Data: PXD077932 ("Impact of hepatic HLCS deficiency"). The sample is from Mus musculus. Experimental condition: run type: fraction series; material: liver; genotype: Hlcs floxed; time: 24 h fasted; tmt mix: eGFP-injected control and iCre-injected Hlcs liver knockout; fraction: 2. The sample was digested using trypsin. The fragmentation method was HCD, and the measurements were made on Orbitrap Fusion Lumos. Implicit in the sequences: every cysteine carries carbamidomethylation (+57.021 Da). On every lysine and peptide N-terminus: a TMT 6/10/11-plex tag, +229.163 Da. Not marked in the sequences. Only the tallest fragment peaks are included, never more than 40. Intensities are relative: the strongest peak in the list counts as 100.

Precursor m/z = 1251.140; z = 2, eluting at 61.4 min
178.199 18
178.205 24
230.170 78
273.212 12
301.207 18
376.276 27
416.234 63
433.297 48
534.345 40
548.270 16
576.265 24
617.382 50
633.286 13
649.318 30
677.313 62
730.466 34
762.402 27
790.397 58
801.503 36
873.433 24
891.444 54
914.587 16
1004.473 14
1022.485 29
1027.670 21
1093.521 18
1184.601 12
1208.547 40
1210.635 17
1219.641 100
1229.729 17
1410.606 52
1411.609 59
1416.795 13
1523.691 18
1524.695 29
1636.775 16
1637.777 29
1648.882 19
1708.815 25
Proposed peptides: {"ADCTITMADSDLLALM(+15.99)TGK": "99%"}
Elemental formula: C99[13C]8H183N23[15N]2O36S3 | Monoisotopic mass: 2500.2629 Da | Matched intensity: 82% | Bonds covered: 15 of 18 | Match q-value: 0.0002 | Source protein: Sterol carrier protein 2 (Scp2, P32020) | Protein positions: 493-511 | Organism: Mus musculus
Peak assignments:
376.276: y1
433.297: y2
534.345: y3
301.207: b1
416.234: b2
576.265: b3
677.313: b4
790.397: b5
891.444: b6
1022.485: b7
1093.521: b8
1208.547: b9
1410.606: b11
1523.691: b12
1636.775: b13
617.382: y4-CH4SO
730.466: y5-CH4SO
801.503: y6-CH4SO
914.587: y7-CH4SO
1027.670: y8-CH4SO
1229.729: y10-CH4SO
873.433: b6-H2O
1004.473: b7-H2O
273.212: a1
548.270: a3
649.318: a4
762.402: a5
230.170: whole tag
1411.609: b11 13C
1524.695: b12 13C
1637.777: b13 13C